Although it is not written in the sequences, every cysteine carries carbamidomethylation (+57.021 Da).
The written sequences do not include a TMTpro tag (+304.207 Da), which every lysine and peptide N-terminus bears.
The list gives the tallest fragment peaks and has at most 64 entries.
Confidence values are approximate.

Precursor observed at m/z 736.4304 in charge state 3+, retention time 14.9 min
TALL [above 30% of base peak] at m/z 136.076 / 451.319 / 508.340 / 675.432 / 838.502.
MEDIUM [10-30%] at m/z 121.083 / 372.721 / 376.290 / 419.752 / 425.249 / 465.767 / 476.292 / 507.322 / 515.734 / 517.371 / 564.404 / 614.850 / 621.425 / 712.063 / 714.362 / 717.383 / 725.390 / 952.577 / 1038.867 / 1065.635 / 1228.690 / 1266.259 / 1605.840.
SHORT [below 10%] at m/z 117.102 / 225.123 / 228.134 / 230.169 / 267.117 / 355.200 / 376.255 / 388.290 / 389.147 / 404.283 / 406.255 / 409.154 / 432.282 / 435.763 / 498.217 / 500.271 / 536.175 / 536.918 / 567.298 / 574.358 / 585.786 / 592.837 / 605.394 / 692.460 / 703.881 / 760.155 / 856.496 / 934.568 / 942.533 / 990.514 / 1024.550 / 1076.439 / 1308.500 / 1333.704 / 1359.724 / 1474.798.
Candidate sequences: {"VLTGYLNYMVQLGK": 0.99}
PTMs: only the fixed ones
Chemical formula: C90[13C]14H169N19[15N]4O26S
Precursor mass error: +0.6 ppm
Explained intensity: 47%
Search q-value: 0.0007
Protein: Endothelin-converting enzyme 1 (ECE1, P42892)
Species: Homo sapiens
Order not shown by the fragments: T3-G4, L6-N7, V10-Q11
Fragment annotation: 451.319 y1 | 508.340 y2 | 621.425 y3 | 404.283 b1 | 517.371 b2 | 675.432 b4 | 838.502 b5 | 1065.635 b7 | 1228.690 b8 | 1359.724 b9 | 376.290 a1 | 228.134 internal LN | 409.154 internal NYM | 136.076 immonium Y

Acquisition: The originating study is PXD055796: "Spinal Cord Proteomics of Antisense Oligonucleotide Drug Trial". The specimen is from Homo sapiens. Conditions of this sample: run type: fraction series; material: spinal cord tissue; extract: high-pH reversed-phase peptide fraction; fraction: 56. Proteins were proteolysed with trypsin. Precursors were fragmented using HCD; instrument: Orbitrap Astral.